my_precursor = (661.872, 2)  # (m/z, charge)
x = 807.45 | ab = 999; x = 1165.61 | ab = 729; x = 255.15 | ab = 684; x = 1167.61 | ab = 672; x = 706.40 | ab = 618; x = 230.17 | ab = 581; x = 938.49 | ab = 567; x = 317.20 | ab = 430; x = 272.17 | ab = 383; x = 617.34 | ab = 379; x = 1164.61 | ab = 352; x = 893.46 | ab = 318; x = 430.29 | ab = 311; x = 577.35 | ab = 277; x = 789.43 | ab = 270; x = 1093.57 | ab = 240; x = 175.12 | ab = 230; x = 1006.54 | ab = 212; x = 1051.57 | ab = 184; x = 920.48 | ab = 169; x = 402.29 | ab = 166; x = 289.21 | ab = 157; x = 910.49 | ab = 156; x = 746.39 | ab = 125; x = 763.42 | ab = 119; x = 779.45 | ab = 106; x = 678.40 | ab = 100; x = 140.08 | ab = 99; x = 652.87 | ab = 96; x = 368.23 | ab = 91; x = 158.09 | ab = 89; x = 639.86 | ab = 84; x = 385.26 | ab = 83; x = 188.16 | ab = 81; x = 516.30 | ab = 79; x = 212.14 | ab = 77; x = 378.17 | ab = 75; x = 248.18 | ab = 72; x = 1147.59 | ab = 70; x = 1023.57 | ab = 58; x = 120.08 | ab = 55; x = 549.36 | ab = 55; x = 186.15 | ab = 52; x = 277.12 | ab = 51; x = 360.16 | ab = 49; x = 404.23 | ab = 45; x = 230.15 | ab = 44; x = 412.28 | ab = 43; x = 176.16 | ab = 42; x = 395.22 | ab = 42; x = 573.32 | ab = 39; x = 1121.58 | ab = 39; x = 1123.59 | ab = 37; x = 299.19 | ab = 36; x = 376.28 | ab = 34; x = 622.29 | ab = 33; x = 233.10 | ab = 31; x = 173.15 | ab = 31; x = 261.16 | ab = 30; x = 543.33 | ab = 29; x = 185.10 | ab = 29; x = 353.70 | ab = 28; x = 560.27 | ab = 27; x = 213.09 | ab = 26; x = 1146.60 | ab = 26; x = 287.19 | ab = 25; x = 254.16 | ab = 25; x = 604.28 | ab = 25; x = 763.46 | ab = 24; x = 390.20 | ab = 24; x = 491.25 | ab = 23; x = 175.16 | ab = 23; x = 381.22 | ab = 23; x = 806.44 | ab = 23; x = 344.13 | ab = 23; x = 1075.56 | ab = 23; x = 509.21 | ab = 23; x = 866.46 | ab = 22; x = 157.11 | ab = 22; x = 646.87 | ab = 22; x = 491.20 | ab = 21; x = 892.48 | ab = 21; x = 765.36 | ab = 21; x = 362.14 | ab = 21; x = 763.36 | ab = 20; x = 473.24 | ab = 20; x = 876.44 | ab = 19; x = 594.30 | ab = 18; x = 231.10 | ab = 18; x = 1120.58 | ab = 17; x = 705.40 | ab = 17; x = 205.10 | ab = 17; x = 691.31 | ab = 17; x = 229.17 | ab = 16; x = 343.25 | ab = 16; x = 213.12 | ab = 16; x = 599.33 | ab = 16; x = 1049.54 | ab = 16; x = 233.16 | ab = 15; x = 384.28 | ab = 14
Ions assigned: 175.12 (y1+); 272.17 (y2+); 385.26 (y3+); 516.30 (y4+); 617.34 (y5+); 746.39 (y6+); 893.46 (y7+); 1006.54 (y8+); 317.20 (b1+); 430.29 (b2+); 577.35 (b3+); 706.40 (b4+); 807.45 (b5+); 938.49 (b6+); 1051.57 (b7+); 157.11 (y1-H2O+); 158.09 (y1-NH3+); 254.16 (y2-H2O+); 255.15 (y2-NH3+); 368.23 (y3-NH3+); 599.33 (y5-H2O+); 876.44 (y7-NH3+); 412.28 (b2-H2O+); 789.43 (b5-H2O+); 920.48 (b6-H2O+); 289.21 (a1+); 402.29 (a2+); 549.36 (a3+); 678.40 (a4+); 779.45 (a5+); 910.49 (a6+); 1023.57 (a7+); 652.87 (precursor-H2O++); 205.10 (internal TM-CO); 213.09 (internal ET-H2O); 231.10 (internal ET); 233.10 (internal TM); 233.16 (internal IF-CO); 261.16 (internal IF); 277.12 (internal FE); 344.13 (internal ETM-H2O); 360.16 (internal FET-H2O); 362.14 (internal ETM); 378.17 (internal FET); 390.20 (internal IFE); 491.25 (internal IFET); 509.21 (internal FETM); 120.08 (imm(F)); 230.17 (whole tag)
Assignment: [TMT6plex]-SIFETMLPR (0.99)
Modifications: a TMT 6/10/11-plex tag on the N-terminus
Chemical formula: C57[13C]4H100N13[15N]O16S
Cleavages seen: 8 of 8
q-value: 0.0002

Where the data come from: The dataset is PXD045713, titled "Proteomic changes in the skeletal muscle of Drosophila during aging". This one is from Drosophila melanogaster. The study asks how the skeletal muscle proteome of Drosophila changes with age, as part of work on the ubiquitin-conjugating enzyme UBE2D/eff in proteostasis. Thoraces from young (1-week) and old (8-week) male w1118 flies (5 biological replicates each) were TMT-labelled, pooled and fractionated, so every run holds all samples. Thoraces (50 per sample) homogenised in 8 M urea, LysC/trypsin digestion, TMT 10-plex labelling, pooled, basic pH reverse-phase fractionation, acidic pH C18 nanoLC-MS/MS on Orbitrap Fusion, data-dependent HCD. Proteins were cut into peptides with trypsin. Spectra from Orbitrap Fusion, fragmentation method HCD.